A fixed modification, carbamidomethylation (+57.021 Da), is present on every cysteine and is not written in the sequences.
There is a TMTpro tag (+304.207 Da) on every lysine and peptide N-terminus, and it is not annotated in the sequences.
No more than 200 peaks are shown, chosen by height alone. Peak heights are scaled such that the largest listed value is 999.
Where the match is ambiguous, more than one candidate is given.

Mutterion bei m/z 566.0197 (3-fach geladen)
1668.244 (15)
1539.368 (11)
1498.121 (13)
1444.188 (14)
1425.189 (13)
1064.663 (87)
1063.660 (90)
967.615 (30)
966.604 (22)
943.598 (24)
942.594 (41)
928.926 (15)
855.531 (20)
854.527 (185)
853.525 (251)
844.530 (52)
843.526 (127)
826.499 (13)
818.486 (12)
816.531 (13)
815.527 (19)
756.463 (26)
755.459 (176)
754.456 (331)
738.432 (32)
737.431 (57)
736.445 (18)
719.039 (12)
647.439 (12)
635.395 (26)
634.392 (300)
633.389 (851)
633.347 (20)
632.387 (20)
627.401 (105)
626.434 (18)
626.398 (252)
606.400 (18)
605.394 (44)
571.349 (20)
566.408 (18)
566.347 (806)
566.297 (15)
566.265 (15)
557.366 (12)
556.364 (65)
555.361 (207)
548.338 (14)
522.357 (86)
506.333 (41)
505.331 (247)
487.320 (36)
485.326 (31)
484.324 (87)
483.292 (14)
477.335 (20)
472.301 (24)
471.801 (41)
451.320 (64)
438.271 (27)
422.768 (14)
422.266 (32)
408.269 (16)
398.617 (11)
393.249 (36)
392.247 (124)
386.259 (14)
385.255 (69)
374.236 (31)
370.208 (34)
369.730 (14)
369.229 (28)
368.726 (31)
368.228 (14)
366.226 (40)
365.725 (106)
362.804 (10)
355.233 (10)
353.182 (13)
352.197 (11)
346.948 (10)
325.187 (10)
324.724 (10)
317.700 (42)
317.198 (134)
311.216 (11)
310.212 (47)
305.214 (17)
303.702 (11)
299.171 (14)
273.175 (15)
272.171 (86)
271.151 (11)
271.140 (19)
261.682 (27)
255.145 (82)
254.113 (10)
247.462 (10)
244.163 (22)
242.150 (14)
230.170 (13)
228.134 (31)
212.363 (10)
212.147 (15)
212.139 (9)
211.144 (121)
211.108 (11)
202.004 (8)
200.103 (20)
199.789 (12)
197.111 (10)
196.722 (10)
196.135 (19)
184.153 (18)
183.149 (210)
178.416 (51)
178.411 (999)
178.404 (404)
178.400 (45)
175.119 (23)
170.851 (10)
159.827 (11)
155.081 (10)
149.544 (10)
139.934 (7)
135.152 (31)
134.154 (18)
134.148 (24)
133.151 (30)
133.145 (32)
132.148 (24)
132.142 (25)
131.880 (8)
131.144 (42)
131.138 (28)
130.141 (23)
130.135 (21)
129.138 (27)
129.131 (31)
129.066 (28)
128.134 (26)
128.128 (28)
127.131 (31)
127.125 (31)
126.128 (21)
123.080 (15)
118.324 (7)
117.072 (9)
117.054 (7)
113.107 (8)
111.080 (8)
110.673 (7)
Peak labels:
* 126.128 = tag reporter
* 127.125 = tag reporter
* 127.131 = tag reporter
* 128.128 = tag reporter
* 128.134 = tag reporter
* 129.131 = tag reporter
* 129.138 = tag reporter
* 130.135 = tag reporter
* 130.141 = tag reporter
* 131.138 = tag reporter
* 131.144 = tag reporter
* 132.142 = tag reporter
* 132.148 = tag reporter
* 133.145 = tag reporter
* 133.151 = tag reporter
* 134.148 = tag reporter
* 134.154 = tag reporter
* 135.152 = tag reporter
* 175.119 = y1
* 183.149 = int(PL-CO)
* 184.153 = int(PL-CO) isotope
* 200.103 = int(QA)
* 211.144 = int(PL)
* 212.147 = int(PL) isotope
* 228.134 = int(VQ)
* 242.150 = int(LQ)
* 255.145 = y2-NH3
* 271.140 = int(QAA)
* 272.171 = y2
* 273.175 = y2 isotope
* 299.171 = int(VQA)
* 305.214 = tag ion
* 310.212 = int(PLV)
* 311.216 = int(PLV) isotope
* 355.233 = int(AAVL)
* 368.228 = y3-NH3
* 370.208 = int(VQAA)
* 385.255 = y3
* 386.259 = y3 isotope
* 392.247 = b1
* 393.249 = b1 isotope
* 438.271 = int(QPLV)
* 477.335 = a2
* 484.324 = y4
* 485.326 = y4 isotope
* 487.320 = b2-H2O
* 505.331 = b2
* 506.333 = b2 isotope
* 555.361 = y5
* 556.364 = y5 isotope
* 557.366 = y5 2nd isotope
* 605.394 = a3
* 606.400 = a3 isotope
* 626.398 = y6
* 627.401 = y6 isotope
* 633.389 = b3
* 634.392 = b3 isotope
* 635.395 = b3 2nd isotope
* 737.431 = y7-NH3
* 738.432 = y7-NH3 isotope
* 754.456 = y7
* 755.459 = y7 isotope
* 756.463 = y7 2nd isotope
* 815.527 = a5
* 816.531 = a5 isotope
* 826.499 = b5-NH3
* 843.526 = b5
* 844.530 = b5 isotope
* 853.525 = y8
* 854.527 = y8 isotope
* 855.531 = y8 2nd isotope
* 942.594 = b6
* 943.598 = b6 isotope
* 966.604 = y9
* 1063.660 = y10
* 1064.663 = y10 isotope
Peptide matches:
  SLQPLVQAAVLPR: 99%
Modifications: only the fixed ones
Backbone bonds with an ion: 12 of 12
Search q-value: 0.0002
Protein match: Protein PML (PML, P29590)
Location: 780-792
Protein's organism: Homo sapiens
Observed mass: 1695.037 Da

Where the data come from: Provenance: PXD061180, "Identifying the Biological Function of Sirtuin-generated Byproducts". The sample comes from Homo sapiens. The sample: strain: HCT116; material: cell lysate; extract: soluble fraction after 48-58 °C heat gradient; multiplexed treatments: water control, O-acetyl-ADP-ribose, ADP-ribose, nicotinamide, NAD, AMP (1 mM each). The sample was digested using trypsin. Fragmentation: HCD; instrument: Orbitrap Fusion Lumos.